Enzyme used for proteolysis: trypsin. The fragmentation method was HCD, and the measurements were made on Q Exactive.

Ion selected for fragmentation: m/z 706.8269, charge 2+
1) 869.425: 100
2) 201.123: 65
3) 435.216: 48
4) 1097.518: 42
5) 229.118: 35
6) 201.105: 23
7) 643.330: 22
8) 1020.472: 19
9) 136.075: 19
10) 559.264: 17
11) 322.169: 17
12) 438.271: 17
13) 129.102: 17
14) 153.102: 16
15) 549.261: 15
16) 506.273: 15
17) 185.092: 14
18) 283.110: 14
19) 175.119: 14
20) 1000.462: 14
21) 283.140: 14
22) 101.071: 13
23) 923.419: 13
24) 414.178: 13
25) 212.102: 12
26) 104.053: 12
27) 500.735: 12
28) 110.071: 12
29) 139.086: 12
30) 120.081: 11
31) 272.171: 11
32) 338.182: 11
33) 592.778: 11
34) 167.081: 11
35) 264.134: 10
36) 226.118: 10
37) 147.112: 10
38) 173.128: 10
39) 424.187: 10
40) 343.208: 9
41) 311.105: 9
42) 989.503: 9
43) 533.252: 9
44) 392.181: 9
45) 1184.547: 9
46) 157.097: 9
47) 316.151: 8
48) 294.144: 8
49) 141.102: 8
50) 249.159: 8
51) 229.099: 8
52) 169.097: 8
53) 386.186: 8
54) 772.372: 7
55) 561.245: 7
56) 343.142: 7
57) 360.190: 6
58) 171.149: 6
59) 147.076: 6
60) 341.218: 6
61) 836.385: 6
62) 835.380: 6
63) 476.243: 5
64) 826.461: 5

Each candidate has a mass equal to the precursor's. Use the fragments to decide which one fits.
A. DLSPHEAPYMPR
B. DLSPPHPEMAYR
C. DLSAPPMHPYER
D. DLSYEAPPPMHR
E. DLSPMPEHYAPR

Option E: DLSPMPEHYAPR.

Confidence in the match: probable, 90%
Matched peaks: 175.119: y_1, 272.171: y_2, 343.208: y_3, 506.273: y_4, 643.330: y_5, 772.372: y_6, 869.425: y_7, 435.216: y_7++, 1000.462: y_8, 500.735: y_8++, 1097.518: y_9, 549.261: y_9++, 1184.547: y_10, 592.778: y_10++, 229.118: b_2, 316.151: b_3, 201.123: a_2, 141.102: int(AP-CO), 157.097: int(SP-CO), 167.081: int(SP-H2O), 169.097: int(AP), 185.092: int(SP), 201.105: int(PM-CO), 229.099: int(PM), 104.053: imm(M), 110.071: imm(H), 136.075: imm(Y)